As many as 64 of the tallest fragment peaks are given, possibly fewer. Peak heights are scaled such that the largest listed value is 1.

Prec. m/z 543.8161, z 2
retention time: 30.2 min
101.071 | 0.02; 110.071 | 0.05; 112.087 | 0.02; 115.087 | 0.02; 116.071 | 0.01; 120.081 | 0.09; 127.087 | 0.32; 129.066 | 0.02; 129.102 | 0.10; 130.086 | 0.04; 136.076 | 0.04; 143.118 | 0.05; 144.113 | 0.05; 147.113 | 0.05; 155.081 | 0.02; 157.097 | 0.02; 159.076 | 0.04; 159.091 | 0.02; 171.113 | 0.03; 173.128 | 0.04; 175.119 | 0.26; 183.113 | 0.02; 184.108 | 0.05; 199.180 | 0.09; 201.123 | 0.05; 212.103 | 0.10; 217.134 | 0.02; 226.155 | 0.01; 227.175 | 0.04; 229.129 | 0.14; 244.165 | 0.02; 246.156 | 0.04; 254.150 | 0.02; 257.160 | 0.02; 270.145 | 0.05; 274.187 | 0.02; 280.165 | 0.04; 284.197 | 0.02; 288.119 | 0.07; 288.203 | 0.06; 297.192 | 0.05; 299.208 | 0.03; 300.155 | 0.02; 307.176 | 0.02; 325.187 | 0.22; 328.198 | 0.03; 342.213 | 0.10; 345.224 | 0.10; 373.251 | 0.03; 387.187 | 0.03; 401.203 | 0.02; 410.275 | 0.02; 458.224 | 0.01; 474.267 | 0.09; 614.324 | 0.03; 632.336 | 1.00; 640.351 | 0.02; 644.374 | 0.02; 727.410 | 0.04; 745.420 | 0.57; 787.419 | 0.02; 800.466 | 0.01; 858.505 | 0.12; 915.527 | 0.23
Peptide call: [Carbamyl]-KGLLSAEVAR
Chance of being right: 0.99
Theoretical neutral mass: 1085.6193 Da; Precursor mass error: -1.5 ppm; Explained intensity: 73%; Bond coverage: 8 of 9; Protein: Plectin (PLEC, Q15149)
Assigned peaks:
101.071 | 0.02 "n/a"; 110.071 | 0.05 "n/a"; 112.087 | 0.02 "Imm-R-NH3"; 115.087 | 0.02 "n/a"; 116.071 | 0.01 "n/a"; 120.081 | 0.09 "n/a"; 127.087 | 0.32 "n/a"; 129.066 | 0.02 "n/a"; 129.102 | 0.10 "n/a"; 130.086 | 0.04 "n/a"; 136.076 | 0.04 "n/a"; 143.118 | 0.05 "int(GL-CO)"; 144.113 | 0.05 "a1+"; 147.113 | 0.05 "n/a"; 155.081 | 0.02 "n/a"; 157.097 | 0.02 "n/a"; 159.076 | 0.04 "int(SA)"; 159.091 | 0.02 "n/a"; 171.113 | 0.03 "int(GL)"; 173.128 | 0.04 "int(LS-CO)"; 175.119 | 0.26 "y1+"; 183.113 | 0.02 "int(LS-H2O)"; 184.108 | 0.05 "n/a"; 199.180 | 0.09 "int(LL-CO)"; 201.123 | 0.05 "int(LS)"; 212.103 | 0.10 "b2-NH3+"; 217.134 | 0.02 "n/a"; 226.155 | 0.01 "n/a"; 227.175 | 0.04 "int(LL)"; 229.129 | 0.14 "b2+"; 244.165 | 0.02 "n/a"; 246.156 | 0.04 "y2+"; 254.150 | 0.02 "n/a"; 257.160 | 0.02 "n/a"; 270.145 | 0.05 "n/a"; 274.187 | 0.02 "n/a"; 280.165 | 0.04 "n/a"; 284.197 | 0.02 "int(GLL)"; 288.119 | 0.07 "int(SAE)"; 288.203 | 0.06 "n/a"; 297.192 | 0.05 "n/a"; 299.208 | 0.03 "n/a"; 300.155 | 0.02 "int(AEV)"; 307.176 | 0.02 "n/a"; 325.187 | 0.22 "b3-NH3+"; 328.198 | 0.03 "y3-NH3+"; 342.213 | 0.10 "b3+"; 345.224 | 0.10 "y3+"; 373.251 | 0.03 "n/a"; 387.187 | 0.03 "int(SAEV)"; 401.203 | 0.02 "int(LSAE)"; 410.275 | 0.02 "n/a"; 458.224 | 0.01 "n/a"; 474.267 | 0.09 "y4+"; 614.324 | 0.03 "y6-H2O+"; 632.336 | 1.00 "y6+"; 640.351 | 0.02 "n/a"; 644.374 | 0.02 "n/a"; 727.410 | 0.04 "y7-H2O+"; 745.420 | 0.57 "y7+"; 787.419 | 0.02 "n/a"; 800.466 | 0.01 "n/a"; 858.505 | 0.12 "y8+"; 915.527 | 0.23 "y9+"

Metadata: Material from Homo sapiens was analysed. Sample conditions: clinical group: histologically normal; time: adult; material: CD4+ T cells; extract: SDS-PAGE gel protein fractionation; method: gel fractionation, LTQ Orbitrap Velos; fraction: 37. Digestion protease: trypsin. Ion dissociation was performed by HCD.